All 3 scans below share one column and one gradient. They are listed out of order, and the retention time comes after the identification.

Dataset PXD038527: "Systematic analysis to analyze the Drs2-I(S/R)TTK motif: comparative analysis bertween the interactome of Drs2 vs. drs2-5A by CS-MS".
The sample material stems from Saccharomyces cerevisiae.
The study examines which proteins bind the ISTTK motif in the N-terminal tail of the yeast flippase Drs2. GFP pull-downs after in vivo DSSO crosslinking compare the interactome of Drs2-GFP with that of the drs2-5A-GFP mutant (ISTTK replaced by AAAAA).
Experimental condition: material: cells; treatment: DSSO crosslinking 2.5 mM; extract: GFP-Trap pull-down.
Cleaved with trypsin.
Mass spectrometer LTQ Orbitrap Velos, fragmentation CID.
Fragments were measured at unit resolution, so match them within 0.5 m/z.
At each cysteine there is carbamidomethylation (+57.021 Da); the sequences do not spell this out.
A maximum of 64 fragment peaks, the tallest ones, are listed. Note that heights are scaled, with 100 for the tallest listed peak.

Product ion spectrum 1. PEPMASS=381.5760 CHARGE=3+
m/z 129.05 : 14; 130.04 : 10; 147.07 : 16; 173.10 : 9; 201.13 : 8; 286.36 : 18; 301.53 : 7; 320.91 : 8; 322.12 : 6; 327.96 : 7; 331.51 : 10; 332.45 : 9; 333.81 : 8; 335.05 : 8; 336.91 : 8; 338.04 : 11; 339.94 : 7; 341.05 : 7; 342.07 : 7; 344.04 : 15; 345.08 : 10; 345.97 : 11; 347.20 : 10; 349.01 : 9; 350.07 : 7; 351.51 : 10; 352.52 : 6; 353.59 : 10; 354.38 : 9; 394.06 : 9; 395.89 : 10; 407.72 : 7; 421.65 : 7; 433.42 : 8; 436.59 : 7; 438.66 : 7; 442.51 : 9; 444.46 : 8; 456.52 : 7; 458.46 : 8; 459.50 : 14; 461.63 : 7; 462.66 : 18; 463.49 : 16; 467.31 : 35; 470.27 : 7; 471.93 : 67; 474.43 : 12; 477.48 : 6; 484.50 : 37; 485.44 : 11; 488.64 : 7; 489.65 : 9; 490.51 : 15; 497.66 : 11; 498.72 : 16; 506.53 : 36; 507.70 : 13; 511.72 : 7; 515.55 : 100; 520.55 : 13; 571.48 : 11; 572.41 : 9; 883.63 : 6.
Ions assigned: y(1) +K 147.07, y(4) +TLI 474.43, y(5) +P 571.48, y(5) 2+ 286.36, y(7) 2+ +DK 407.72, y(8) 2+ +K 471.93, y(9) 2+ +S 515.55, b(2) +LS 201.13, b(4) +KD 444.46, b(8) 883.63, b(8) 2+ 442.51, y(4)-H2O 456.52, y(9)-H2O 2+ 506.53, b(8)-H2O 2+ 433.42, a(2) 173.10
Rank 1: LSKDKPTLIK (85%) or LSKDKPTIIK (10%)
The I/L forms fit the peaks equally well.
RT (min): 23.8

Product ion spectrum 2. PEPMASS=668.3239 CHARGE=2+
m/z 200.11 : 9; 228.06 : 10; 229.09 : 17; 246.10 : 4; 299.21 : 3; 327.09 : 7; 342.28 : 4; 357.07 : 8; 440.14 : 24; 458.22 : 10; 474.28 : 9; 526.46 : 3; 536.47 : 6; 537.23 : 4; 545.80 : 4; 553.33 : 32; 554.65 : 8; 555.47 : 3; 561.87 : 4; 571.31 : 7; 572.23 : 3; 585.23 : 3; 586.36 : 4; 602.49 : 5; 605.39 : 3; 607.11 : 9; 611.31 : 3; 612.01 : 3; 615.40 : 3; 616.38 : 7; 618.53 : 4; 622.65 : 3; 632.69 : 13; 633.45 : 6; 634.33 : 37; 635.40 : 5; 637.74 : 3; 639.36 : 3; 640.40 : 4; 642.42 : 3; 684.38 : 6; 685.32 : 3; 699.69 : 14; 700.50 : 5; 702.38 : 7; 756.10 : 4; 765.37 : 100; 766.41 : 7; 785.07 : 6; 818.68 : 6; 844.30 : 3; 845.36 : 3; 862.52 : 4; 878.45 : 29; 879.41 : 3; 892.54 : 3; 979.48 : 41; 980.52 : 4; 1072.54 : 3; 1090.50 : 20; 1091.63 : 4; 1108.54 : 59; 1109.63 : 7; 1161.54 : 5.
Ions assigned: y(2) +AR 246.10, y(4) +DI 474.28, y(5) +C 634.33, y(6) +M 765.37, y(7) +I 878.45, y(8) +T 979.48, y(9) +E 1108.54, y(10) 2+ +I 611.31, b(2) +NI 228.06, b(3) +E 357.07, b(4) +T 458.22, b(5) +I 571.31, b(6) +M 702.38, b(7) +C 862.52, b(9) +DI 1090.50, b(10) +A 1161.54, y(2)-NH3 229.09, y(3)-NH3 342.28, y(5)-H2O 616.38, b(4)-H2O 440.14, b(5)-H2O 553.33, b(6)-H2O 684.38, b(7)-H2O 844.30, b(7)-NH3 845.36, b(9)-H2O 1072.54, a(2) 200.11, b(5) M+1 572.23, y(5) M+1 635.40, y(6) M+1 766.41, y(7) M+1 879.41, y(8) M+1 980.52, b(9) M+1 1091.63, y(9) M+1 1109.63
Rank 1: NIETIMCDIAR (99%)
RT (min): 57.9

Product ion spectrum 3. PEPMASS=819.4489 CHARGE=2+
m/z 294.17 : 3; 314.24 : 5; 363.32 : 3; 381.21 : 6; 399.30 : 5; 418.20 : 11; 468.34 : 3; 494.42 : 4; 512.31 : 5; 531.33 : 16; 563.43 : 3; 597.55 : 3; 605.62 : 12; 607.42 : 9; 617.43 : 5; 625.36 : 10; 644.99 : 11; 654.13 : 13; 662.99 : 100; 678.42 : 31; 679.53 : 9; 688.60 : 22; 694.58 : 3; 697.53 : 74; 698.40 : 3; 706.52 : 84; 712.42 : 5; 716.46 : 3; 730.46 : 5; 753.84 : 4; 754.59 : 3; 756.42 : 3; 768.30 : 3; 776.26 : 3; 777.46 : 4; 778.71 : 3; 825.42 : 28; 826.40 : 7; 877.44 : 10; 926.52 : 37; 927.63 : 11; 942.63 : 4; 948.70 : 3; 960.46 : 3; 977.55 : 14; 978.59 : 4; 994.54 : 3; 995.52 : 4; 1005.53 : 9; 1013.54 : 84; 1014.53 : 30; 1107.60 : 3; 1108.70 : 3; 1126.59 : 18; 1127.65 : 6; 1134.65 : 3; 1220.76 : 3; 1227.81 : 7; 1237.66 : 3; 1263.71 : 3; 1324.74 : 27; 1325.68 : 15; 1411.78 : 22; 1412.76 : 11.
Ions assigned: y(3) +NER 418.20, y(4) +I 531.33, y(5) +F 678.42, y(6) +F 825.42, y(7) +T 926.52, y(8) +S 1013.54, y(9) +L 1126.59, y(10) +T 1227.81, y(11) +P 1324.74, y(11) 2+ 662.99, y(12) +S 1411.78, y(12) 2+ 706.52, b(3) +ILS 314.24, b(5) +PT 512.31, b(6) +L 625.36, b(7) +S 712.42, b(9) +TF 960.46, b(10) +F 1107.60, b(11) +I 1220.76, y(8)-H2O 995.52, y(9)-H2O 1108.70, y(12)-H2O 2+ 697.53, b(5)-H2O 494.42, b(6)-H2O 607.42, b(7)-H2O 694.58, b(9)-H2O 942.63, a(6) 597.55, y(5) M+1 679.53, y(6) M+1 826.40, y(7) M+1 927.63, y(8) M+1 1014.53, y(9) M+1 1127.65, y(11) M+1 1325.68, y(12) M+1 1412.76
Rank 1: ILSPTLSTFFINER (99%)
RT (min): 62.8